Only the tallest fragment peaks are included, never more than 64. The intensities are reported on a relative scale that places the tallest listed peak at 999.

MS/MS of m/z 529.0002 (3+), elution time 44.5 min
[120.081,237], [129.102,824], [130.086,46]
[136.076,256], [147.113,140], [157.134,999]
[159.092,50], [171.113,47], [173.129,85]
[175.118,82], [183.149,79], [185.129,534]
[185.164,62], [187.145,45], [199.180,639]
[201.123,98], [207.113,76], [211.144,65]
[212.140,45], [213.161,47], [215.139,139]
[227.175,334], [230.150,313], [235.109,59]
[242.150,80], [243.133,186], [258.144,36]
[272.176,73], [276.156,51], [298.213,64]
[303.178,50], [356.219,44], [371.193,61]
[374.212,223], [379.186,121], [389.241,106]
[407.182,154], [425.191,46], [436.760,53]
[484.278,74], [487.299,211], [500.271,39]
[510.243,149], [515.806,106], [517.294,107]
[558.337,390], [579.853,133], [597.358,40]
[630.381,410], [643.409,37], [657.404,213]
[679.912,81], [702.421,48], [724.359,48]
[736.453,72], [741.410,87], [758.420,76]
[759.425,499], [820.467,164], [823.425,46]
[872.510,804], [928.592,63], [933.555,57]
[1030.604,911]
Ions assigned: 136.076 Imm-Y, 175.118 y1, 199.180 a2, 227.175 b2, 303.178 y2, 374.212 y3, 487.299 y4, 515.806 y9++, 558.337 y5, 579.853 y10++, 630.381 y11++, 657.404 y6, 679.912 y12++, 736.453 y13++, 820.467 y7, 928.592 b8, 933.555 y8, 1030.604 y9
Putative IDs:
1. ILVTKPLYVALAQR: near certain
Theoretical neutral mass: 1583.9763 Da
Precursor mass error: +1.6 ppm
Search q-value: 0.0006
Stretches of unproven order: none

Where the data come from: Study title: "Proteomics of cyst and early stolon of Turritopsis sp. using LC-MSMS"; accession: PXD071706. Recorded for this sample: organism: Turritopsis sp; material: cyst; treatment: mechanical injury. Proteolytic enzyme: trypsin. Fragmentation: HCD; instrument: LTQ Orbitrap.